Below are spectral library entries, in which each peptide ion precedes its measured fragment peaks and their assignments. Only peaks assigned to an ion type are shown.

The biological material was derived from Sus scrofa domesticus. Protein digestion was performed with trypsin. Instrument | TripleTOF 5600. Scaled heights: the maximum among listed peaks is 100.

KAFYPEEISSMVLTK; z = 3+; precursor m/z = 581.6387
(129.102 9) y1-H2O
(356.145 13) internal PEE
(361.241 9) y3
(460.313 12) y4
(482.279 7) a4
(510.264 45) b4
(591.357 18) y5
(678.388 37) y6
(736.361 31) b6
(747.397 7) y7-H2O
(765.410 100) y7
(847.400 9) b7-H2O
(865.402 68) b7
(878.502 19) y8
(978.492 10) b8
(1007.547 10) y9
Confidence: 99%

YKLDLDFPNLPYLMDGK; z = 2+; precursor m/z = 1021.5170
(292.163 16) b2
(319.158 18) y3
(405.245 29) b3
(450.209 20) y4
(563.279 22) y5
(633.359 18) b5
(748.388 29) b6
(823.398 75) y7
(895.469 32) b7
(1147.575 100) y10
(1219.640 41) b10
(1294.620 22) y11
(1409.652 41) y12
Confidence: 99%

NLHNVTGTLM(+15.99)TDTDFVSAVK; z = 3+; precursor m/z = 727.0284
(147.112 30) y1
(347.182 19) b3-H2O
(365.194 15) b3
(404.248 38) y4
(466.759 23) b9-H2O++
(467.244 15) b9-NH3++
(479.235 23) b4
(540.270 18) b10-H2O++
(578.307 37) b5
(606.287 19) y11-H2O++
(650.394 33) y6
(661.332 15) b6-H2O
(679.350 28) b6
(765.424 38) y7
(819.410 26) b8-H2O
(837.422 34) b8
(866.464 37) y8
(888.418 15) b16++
(932.491 26) b9-H2O
(950.504 25) b9
(981.486 48) y9
(1064.523 19) y10-H2O
(1082.546 100) y10
(1229.568 31) y11
Confidence: 99%

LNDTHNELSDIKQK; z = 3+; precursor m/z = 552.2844
(211.112 12) b2-NH3
(258.142 9) y2-NH3
(275.169 12) y2
(403.263 12) y3
(516.354 15) y4
(546.280 6) prec-H2O+++
(714.357 18) y12++
(718.411 21) y6
(762.378 15) y13-H2O++
(807.317 8) b7-NH3
(960.526 6) y8
(1074.595 12) y9
(1139.500 9) b10
(1541.772 21) y13
(1654.850 100) prec
Confidence: 99%